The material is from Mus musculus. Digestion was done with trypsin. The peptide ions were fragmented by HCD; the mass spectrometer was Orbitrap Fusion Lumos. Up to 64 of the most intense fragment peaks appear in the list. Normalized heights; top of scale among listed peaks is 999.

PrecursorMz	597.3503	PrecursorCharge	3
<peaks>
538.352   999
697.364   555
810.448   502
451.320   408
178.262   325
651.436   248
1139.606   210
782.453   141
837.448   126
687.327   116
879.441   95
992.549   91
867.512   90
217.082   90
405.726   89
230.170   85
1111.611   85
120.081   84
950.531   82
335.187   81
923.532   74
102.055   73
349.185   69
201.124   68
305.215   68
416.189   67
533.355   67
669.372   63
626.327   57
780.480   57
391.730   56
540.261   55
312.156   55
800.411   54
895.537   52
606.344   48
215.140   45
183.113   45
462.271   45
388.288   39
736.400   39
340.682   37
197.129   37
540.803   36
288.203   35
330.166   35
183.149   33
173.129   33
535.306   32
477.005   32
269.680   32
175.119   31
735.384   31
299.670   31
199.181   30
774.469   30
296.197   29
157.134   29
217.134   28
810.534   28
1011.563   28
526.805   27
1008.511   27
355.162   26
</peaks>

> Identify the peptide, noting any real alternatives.
SGRDPLAILSEISK(+304.21)
Posterior probability: 99%

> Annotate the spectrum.
538.352	y2
697.364	b7
810.448	b8
451.320	y1
651.436	y3
1139.606	b11
782.453	a8
992.549	b10-18
867.512	y5
217.082	int SE
405.726	b8^2+
1111.611	a11
923.532	b9
102.055	imm E
349.185	b7^2+
201.124	int LS
305.215	whole tag
416.189	b4
669.372	a7
626.327	b6
780.480	y4
312.156	int LSE-18
895.537	a9
183.113	int LS-18
462.271	b9^2+
330.166	int LSE
173.129	int LS-28
269.680	y2^2+

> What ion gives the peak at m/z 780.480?
The ion y4 gives the peak at m/z 780.480; it corresponds to the last 4 residues (EISK), charge 1+.